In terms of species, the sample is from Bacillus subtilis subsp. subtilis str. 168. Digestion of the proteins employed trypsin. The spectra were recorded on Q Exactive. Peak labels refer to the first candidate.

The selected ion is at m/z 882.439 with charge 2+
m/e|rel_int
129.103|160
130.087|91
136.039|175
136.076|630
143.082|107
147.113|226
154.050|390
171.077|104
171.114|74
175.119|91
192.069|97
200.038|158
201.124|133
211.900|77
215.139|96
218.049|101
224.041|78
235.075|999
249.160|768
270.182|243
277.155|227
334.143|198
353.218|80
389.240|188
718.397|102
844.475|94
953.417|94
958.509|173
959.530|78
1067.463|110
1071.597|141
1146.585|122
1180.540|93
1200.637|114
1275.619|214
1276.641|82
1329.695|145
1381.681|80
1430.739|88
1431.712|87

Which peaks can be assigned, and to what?
129.10	y1-H2O
130.09	y1-NH3
147.11	y1
171.08	b2-CH4SO
235.08	b2
334.14	b3
389.24	y3
844.48	y7
958.51	y8
1071.60	y9
1200.64	y10
1329.70	y11
1430.74	y12

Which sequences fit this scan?
* SM(+15.99)VTEEINLNEVLEK (99%)

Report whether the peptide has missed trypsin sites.
Zero.